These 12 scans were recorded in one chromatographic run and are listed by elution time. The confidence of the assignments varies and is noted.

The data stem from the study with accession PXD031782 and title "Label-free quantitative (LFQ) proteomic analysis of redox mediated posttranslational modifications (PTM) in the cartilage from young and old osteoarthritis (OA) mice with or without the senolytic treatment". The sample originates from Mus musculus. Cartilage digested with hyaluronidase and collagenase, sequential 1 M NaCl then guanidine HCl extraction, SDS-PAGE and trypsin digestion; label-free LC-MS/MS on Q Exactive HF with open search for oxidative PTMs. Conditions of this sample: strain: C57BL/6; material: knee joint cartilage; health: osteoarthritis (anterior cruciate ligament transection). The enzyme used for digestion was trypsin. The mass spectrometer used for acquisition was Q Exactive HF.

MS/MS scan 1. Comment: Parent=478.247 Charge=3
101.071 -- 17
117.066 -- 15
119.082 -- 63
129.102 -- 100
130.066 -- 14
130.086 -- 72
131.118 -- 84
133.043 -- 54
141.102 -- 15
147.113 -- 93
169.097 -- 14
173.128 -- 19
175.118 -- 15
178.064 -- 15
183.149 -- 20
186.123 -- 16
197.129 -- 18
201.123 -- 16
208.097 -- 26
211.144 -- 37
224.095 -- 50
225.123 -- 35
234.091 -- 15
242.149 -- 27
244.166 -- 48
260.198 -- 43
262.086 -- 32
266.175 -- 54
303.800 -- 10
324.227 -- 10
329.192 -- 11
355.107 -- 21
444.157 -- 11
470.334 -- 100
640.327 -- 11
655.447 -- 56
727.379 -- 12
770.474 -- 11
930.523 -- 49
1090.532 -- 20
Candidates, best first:
1. LQTC(+57.02)C(+57.02)DK(+57.02)PLLK - leaning
2. LQTC(+57.02)C(+57.02)D(+57.02)KPLLK - doubtful
The site of the modification is ambiguous.
Measured neutral mass: 1431.719 Da
Fragment annotation under the best match:
147.113	y1+ +K
260.198	y2+ +L
470.334	y4+ +PL
655.447	y5+ +K(+57.02)
770.474	y6+ +D
930.523	y7+ +C(+57.02)
1090.532	y8+ +C(+57.02)
242.149	b2+ +LQ
129.102	y1-H2O+
130.086	y1-NH3+
225.123	b2-NH3+
324.227	PLL internal
101.071	Q immonium
133.043	C(cam) immonium

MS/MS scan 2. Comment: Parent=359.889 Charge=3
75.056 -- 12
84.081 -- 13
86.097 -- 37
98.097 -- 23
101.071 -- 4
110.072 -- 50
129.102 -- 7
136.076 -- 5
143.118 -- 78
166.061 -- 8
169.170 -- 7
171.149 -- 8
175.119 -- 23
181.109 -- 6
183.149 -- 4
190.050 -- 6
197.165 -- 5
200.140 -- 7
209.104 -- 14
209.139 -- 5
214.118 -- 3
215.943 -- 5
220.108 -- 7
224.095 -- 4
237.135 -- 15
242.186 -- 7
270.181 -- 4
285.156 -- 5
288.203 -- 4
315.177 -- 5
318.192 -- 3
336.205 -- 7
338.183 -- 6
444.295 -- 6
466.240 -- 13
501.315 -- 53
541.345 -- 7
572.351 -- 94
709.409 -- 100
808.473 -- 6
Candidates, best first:
1. (+57.02)-IVVHAGGVIR - tentative
Measured neutral mass: 1076.645 Da
Fragment annotation:
175.119	y1+ +R
288.203	y2+ +I
444.295	y4+ +GV
501.315	y5+ +G
572.351	y6+ +A
709.409	y7+ +H
808.473	y8+ +V
270.181	b2+ +(+57.02)-IV
143.118	a1+
242.186	a2+
181.109	HA-CO internal
209.104	HA internal
209.139	VH-CO internal
214.118	GGV internal
237.135	VH internal
285.156	AGGV internal
336.205	VVH internal
86.097	L/I immonium
110.072	H immonium

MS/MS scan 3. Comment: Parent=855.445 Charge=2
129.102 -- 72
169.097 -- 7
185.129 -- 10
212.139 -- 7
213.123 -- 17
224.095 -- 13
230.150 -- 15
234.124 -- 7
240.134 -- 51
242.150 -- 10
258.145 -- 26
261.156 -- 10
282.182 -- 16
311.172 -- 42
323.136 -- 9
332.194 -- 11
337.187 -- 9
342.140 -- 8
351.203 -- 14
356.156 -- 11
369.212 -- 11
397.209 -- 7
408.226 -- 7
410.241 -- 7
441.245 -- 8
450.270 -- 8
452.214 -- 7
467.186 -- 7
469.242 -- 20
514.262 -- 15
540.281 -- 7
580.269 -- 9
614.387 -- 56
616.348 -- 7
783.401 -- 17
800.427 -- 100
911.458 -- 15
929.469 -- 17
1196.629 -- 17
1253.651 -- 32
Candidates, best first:
1. (+57.02)-VTAQGPGLEPSGNIANK - leaning
Measured neutral mass: 1708.875 Da
Fragment annotation:
261.156	y2+ +NK
332.194	y3+ +A
616.348	y6+ +GNI
800.427	y8+ +PS
929.469	y9+ +E
1196.629	y12+ +PGL
1253.651	y13+ +G
258.145	b2+ +(+57.02)-VT
514.262	b5+ +AQG
783.401	y8-NH3+
911.458	y9-H2O+
240.134	b2-H2O+
311.172	b3-H2O+
129.102	a1+
230.150	a2+
185.129	IA internal
356.156	PSGN internal
397.209	PGLE internal
469.242	PSGNI internal
540.281	PSGNIA internal

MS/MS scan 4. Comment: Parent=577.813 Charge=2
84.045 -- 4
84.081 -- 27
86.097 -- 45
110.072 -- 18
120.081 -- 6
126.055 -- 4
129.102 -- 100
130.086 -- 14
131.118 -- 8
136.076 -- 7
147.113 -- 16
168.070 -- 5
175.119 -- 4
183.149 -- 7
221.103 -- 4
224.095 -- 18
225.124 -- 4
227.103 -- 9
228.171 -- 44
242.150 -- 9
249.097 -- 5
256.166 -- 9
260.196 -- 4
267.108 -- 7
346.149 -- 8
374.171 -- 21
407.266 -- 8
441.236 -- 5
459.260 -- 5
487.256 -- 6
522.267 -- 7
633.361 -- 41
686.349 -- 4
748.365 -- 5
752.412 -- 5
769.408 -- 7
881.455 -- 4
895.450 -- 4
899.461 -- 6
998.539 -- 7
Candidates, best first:
1. (+57.02)-VVEHPEFLK - fairly confident
Chemical formula: C54H83N13O15; Measured neutral mass: 1153.611 Da; Stretches of unproven order: E3-H4, P5-E6
Fragment annotation:
147.113	y1+ +K
260.196	y2+ +L
407.266	y3+ +F
633.361	y5+ +PE
899.461	y7+ +EH
998.539	y8+ +V
256.166	b2+ +(+57.02)-VV
522.267	b4+ +EH
748.365	b6+ +PE
130.086	y1-NH3+
752.412	y6-H2O+
881.455	y7-H2O+
129.102	a1+
228.171	a2+
227.103	PE internal
249.097	EH-H2O internal
267.108	EH internal
374.171	PEF internal
487.256	PEFL internal
84.045	E-H2O immonium
84.081	K-NH3 immonium
86.097	L/I immonium
110.072	H immonium
120.081	F immonium

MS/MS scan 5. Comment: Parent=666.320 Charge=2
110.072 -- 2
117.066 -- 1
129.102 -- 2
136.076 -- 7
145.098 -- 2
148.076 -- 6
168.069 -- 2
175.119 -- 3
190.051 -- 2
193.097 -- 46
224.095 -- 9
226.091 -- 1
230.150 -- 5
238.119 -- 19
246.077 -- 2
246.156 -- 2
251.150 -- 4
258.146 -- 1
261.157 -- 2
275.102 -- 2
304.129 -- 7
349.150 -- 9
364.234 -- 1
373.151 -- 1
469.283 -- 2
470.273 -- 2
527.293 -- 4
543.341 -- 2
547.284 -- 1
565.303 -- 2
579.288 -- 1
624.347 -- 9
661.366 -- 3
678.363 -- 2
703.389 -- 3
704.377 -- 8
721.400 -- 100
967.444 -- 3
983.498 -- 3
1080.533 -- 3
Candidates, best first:
1. (+57.02)-YQFDPPGPPTR - leaning
Measured neutral mass: 1330.625 Da
Fragment annotation:
175.119	y1+ +R
470.273	y4+ +PPT
527.293	y5+ +G
624.347	y6+ +P
721.400	y7+ +P
983.498	y9+ +FD
349.150	b2+ +(+57.02)-YQ
703.389	y7-H2O+
704.377	y7-NH3+
193.097	a1+
136.076	Y immonium

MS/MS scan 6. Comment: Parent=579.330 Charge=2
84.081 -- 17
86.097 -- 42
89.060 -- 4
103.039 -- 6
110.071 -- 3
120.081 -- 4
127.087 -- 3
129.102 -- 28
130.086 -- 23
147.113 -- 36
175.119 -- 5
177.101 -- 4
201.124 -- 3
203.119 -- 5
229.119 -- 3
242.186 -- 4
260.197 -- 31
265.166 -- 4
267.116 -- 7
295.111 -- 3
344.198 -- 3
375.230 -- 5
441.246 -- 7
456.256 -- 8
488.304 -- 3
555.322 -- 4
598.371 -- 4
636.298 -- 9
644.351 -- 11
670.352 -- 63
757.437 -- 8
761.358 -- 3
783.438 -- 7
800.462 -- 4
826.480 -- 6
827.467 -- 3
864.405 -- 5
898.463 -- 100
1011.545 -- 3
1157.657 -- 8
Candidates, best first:
1. (+57.02)-RLEVDIDIK - tentative
2. RLE(+57.02)VDIDIK - doubtful
The site of the modification is ambiguous.
Measured neutral mass: 1156.645 Da
Fragment annotation under the best match:
147.113	y1+ +K
260.197	y2+ +I
488.304	y4+ +ID
456.256	b3+ +(+57.02)-RLE
555.322	b4+ +V
670.352	b5+ +D
783.438	b6+ +I
898.463	b7+ +D
1011.545	b8+ +I
129.102	y1-H2O+
130.086	y1-NH3+
242.186	y2-H2O+
1157.657	parent+
201.124	EV-CO internal
229.119	EV internal
84.081	K-NH3 immonium
86.097	L/I immonium

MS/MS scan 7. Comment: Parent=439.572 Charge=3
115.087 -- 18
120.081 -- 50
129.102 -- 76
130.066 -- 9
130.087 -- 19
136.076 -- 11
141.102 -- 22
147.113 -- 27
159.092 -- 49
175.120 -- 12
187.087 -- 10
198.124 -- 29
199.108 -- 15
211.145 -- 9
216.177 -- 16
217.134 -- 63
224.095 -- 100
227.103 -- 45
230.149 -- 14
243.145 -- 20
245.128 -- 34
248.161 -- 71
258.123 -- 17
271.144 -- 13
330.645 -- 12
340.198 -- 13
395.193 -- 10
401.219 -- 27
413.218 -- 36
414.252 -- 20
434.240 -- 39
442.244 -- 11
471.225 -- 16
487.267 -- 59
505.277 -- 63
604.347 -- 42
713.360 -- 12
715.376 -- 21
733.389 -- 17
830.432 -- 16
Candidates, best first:
1. (+57.02)-GKPFPEVAWTK - leaning
Measured neutral mass: 1315.694 Da
Fragment annotation:
147.113	y1+ +K
248.161	y2+ +T
434.240	y3+ +W
505.277	y4+ +A
604.347	y5+ +V
733.389	y6+ +E
243.145	b2+ +(+57.02)-GK
340.198	b3+ +P
487.267	b4+ +F
713.360	b6+ +PE
129.102	y1-H2O+
130.087	y1-NH3+
230.149	y2-H2O+
715.376	y6-H2O+
199.108	PE-CO internal
217.134	PF-CO internal
227.103	PE internal
245.128	PF internal
258.123	AW internal
471.225	PFPE internal
120.081	F immonium
159.092	W immonium

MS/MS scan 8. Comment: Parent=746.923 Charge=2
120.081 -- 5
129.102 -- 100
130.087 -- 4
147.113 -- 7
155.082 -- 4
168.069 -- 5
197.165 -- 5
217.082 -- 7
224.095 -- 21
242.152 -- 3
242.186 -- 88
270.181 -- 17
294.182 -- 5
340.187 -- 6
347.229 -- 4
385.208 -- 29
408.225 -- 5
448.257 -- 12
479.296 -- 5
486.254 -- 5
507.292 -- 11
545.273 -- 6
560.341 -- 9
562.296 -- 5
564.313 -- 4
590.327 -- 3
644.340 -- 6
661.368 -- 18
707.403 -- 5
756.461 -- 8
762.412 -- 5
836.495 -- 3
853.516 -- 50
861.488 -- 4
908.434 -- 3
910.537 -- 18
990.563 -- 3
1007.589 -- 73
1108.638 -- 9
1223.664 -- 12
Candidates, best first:
1. (+57.02)-VLDTPGPPVNVTVK - leaning
Measured neutral mass: 1491.831 Da
Fragment annotation:
147.113	y1+ +K
347.229	y3+ +TV
560.341	y5+ +NV
756.461	y7+ +PV
853.516	y8+ +P
910.537	y9+ +G
1007.589	y10+ +P
1108.638	y11+ +T
1223.664	y12+ +D
270.181	b2+ +(+57.02)-VL
385.208	b3+ +D
486.254	b4+ +T
130.087	y1-NH3+
836.495	y8-NH3+
990.563	y10-NH3+
129.102	a1+
242.186	a2+
155.082	PG internal
217.082	DT internal
294.182	PPV internal
408.225	PPVN internal
448.257	PGPPV internal
507.292	PPVNV internal
562.296	PGPPVN internal

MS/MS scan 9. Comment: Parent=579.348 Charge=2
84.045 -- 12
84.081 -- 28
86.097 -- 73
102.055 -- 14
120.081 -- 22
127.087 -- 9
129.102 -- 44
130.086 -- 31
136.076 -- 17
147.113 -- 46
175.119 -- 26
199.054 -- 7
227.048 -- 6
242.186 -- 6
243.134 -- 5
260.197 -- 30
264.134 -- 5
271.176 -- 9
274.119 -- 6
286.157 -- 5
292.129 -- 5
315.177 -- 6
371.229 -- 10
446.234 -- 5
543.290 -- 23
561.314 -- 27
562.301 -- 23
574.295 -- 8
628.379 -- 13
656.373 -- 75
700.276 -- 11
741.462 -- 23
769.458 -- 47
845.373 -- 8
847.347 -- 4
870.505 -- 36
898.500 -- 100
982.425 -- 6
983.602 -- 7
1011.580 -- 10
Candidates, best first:
1. (+57.02)-SRLELLELK - tentative
Measured neutral mass: 1156.681 Da
Fragment annotation:
147.113	y1+ +K
260.197	y2+ +L
543.290	b4+
656.373	b5+ +L
769.458	b6+ +L
898.500	b7+ +E
1011.580	b8+ +L
129.102	y1-H2O+
130.086	y1-NH3+
242.186	y2-H2O+
371.229	y3-H2O+
628.379	a5+
741.462	a6+
870.505	a7+
243.134	LE internal
84.045	E-H2O immonium
84.081	K-NH3 immonium
86.097	L/I immonium
102.055	E immonium

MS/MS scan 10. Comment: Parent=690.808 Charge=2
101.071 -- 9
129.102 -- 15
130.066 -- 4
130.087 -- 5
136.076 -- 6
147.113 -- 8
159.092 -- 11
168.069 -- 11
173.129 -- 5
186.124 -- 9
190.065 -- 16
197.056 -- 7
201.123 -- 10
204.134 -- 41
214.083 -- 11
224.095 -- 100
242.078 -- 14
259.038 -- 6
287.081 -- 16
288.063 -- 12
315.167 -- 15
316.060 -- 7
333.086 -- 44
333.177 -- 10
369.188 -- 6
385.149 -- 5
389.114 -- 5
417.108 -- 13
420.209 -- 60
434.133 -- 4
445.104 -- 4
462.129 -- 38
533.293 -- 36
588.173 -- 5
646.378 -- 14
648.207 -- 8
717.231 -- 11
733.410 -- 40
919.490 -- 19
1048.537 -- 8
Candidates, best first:
1. (+57.02)-C(+57.02)DEWSIISEGK - leaning
Measured neutral mass: 1379.601 Da
Fragment annotation:
147.113	y1+ +K
204.134	y2+ +G
333.177	y3+ +E
420.209	y4+ +S
533.293	y5+ +I
646.378	y6+ +I
733.410	y7+ +S
919.490	y8+ +W
1048.537	y9+ +E
333.086	b2+ +(+57.02)-C(+57.02)D
462.129	b3+ +E
648.207	b4+ +W
129.102	y1-H2O+
130.087	y1-NH3+
186.124	y2-H2O+
315.167	y3-H2O+
717.231	b5-H2O+
190.065	a1+
434.133	a3+
173.129	SI-CO internal
201.123	SI internal
159.092	W immonium

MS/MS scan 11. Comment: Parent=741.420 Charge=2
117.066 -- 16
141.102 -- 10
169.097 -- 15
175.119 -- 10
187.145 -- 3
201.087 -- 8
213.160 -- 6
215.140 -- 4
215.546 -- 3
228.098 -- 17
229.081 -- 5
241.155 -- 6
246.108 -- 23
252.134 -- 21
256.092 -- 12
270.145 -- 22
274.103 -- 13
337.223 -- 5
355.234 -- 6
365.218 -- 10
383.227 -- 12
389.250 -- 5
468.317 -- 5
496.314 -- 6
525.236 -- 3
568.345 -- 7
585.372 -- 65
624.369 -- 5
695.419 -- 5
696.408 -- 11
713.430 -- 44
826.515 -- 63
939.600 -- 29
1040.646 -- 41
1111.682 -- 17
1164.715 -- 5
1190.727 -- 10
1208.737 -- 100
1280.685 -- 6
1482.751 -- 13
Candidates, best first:
1. (+57.02)-SEPATLLQPVTIR - leaning
Measured neutral mass: 1480.825 Da
Fragment annotation:
175.119	y1+ +R
389.250	y3+ +TI
585.372	y5+ +PV
713.430	y6+ +Q
826.515	y7+ +L
939.600	y8+ +L
1040.646	y9+ +T
1111.682	y10+ +A
1208.737	y11+ +P
274.103	b2+ +(+57.02)-SE
568.345	y5-NH3+
695.419	y6-H2O+
696.408	y6-NH3+
1190.727	y11-H2O+
256.092	b2-H2O+
525.236	b5-H2O+
117.066	a1+
246.108	a2+
141.102	PA-CO internal
169.097	PA internal
187.145	TL-CO internal
215.140	TL internal
252.134	PAT-H2O internal
270.145	PAT internal
355.234	LLQ internal
383.227	PATL internal
496.314	PATLL internal
624.369	PATLLQ internal

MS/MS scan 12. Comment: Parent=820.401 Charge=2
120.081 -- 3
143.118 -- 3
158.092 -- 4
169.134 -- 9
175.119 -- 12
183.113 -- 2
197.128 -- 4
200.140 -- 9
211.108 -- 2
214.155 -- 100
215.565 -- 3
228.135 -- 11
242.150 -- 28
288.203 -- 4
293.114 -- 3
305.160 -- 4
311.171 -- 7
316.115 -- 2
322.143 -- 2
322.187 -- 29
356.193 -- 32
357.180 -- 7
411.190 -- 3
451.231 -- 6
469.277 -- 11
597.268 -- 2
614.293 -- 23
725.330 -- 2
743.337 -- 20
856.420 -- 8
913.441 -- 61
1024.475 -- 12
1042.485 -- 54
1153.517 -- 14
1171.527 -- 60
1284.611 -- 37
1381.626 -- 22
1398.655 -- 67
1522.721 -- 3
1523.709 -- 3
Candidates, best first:
1. (+57.02)-ALNLEEGIEYEFR - leaning
Measured neutral mass: 1638.787 Da
Fragment annotation:
175.119	y1+ +R
322.187	y2+ +F
451.231	y3+ +E
614.293	y4+ +Y
743.337	y5+ +E
856.420	y6+ +I
913.441	y7+ +G
1042.485	y8+ +E
1171.527	y9+ +E
1284.611	y10+ +L
1398.655	y11+ +N
242.150	b2+ +(+57.02)-AL
356.193	b3+ +N
469.277	b4+ +L
158.092	y1-NH3+
305.160	y2-NH3+
597.268	y4-NH3+
725.330	y5-H2O+
1024.475	y8-H2O+
1153.517	y9-H2O+
1381.626	y11-NH3+
214.155	a2+
200.140	LN-CO internal
228.135	LN internal
293.114	EY internal
316.115	EEG internal
120.081	F immonium